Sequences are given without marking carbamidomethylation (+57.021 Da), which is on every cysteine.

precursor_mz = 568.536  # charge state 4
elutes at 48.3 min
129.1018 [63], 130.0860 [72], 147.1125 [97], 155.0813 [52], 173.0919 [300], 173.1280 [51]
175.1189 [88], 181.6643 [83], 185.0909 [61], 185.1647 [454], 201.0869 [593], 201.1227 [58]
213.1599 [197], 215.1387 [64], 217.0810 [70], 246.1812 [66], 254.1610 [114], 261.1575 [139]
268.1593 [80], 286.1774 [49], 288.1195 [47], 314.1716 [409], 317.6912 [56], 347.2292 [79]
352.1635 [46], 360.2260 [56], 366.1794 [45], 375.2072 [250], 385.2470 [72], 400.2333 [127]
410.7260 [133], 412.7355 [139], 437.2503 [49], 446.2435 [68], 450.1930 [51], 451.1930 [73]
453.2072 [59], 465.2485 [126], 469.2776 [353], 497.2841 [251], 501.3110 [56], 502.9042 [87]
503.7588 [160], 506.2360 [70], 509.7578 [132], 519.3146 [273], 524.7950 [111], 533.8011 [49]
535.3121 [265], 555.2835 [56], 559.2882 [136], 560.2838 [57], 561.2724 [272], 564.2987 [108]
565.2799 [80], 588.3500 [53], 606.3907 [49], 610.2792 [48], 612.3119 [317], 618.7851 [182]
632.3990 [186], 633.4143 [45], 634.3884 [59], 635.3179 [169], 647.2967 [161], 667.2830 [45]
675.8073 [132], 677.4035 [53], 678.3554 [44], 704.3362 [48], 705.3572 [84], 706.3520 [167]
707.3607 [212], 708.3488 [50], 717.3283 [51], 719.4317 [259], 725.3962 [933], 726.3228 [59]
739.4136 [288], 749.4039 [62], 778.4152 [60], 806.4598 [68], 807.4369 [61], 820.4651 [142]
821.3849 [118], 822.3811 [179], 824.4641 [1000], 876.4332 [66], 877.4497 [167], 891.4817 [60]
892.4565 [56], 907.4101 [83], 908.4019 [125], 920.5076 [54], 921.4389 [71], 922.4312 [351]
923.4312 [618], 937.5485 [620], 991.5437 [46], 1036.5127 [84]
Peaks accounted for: y1 (147.1125), y2 (246.1812), y3 (347.2292), y5 (519.3146), y6 (632.3990), y7 (719.4317), b4 (535.3121), b4++ (268.1593), b5++ (317.6912), b6 (749.4039), b6++ (375.2072), b7++ (410.7260), b8 (891.4817), b8++ (446.2435), b9++ (503.7588), b10++ (561.2724), b11++ (618.7851), b12++ (647.2967), b13++ (675.8073), y1-H2O (129.1018), y1-NH3 (130.0860), y4-NH3++ (201.1227), b14-H2O++ (717.3283), int. ITA (286.1774), int. HVD (352.1635)
Peptide call: IRQHVDAADDDGGTTSITATVK
Reliability: 0.99
Close rivals: none
PTMs: none; Theoretical neutral mass: 2270.1139 Da; Matched intensity: 21%; Cleavages seen: 16 of 21; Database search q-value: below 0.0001; Source protein: 2-isopropylmalate synthase (leuA, P9WQB3); Species: Mycobacterium tuberculosis; Residues whose order the peaks leave open: I1-H4, T18-A19
Likely also present: AEIVLDHVNK (2+, m/z 569.32): b2 (201.0869), y2 (261.1575), b3 (314.1716), y3 (360.2260), y4 (497.2841), y5 (612.3119), y6 (725.3962), b7 (778.4152), y7 (824.4641), y8 (937.5485)

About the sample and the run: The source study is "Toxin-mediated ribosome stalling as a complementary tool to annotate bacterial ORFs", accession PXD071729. Material from Mycobacterium tuberculosis H37Rv was analysed. Digestion of the proteins employed trypsin. The mass spectrometer was Orbitrap Eclipse.